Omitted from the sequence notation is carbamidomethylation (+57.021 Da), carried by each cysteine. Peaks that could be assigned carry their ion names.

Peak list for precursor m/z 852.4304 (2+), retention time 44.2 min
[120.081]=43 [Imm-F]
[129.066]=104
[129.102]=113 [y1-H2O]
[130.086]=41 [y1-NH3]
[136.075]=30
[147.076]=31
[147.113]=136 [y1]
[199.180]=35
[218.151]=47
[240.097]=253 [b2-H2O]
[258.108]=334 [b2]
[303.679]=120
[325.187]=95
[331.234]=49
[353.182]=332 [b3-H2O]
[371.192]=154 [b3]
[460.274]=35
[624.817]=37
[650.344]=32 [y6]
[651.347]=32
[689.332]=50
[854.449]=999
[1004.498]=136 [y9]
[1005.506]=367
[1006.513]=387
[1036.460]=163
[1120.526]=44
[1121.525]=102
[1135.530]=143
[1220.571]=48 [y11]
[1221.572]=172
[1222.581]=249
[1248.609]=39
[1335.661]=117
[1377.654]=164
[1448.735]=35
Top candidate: EQLLTDPEQAADFVK
Confidence: 90%
Alternatives: none
Mods: none; Molecular formula: C75H118N18O27; Theoretical neutral mass: 1702.8414 Da

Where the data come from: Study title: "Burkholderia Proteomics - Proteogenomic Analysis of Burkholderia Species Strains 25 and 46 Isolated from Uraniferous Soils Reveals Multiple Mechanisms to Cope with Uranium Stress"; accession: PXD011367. Sample source (organism): Burkholderia sp. H5.7(2011). Recorded for this sample: strain: SRS-46; genome: SAMN08567954; material: cells; treatment: untreated (no uranium); dose: 0 µM uranium; time: 1 day; medium: 4 M medium with 0.04% yeast extract. For digestion, trypsin was used. Acquisition was done on Q Exactive.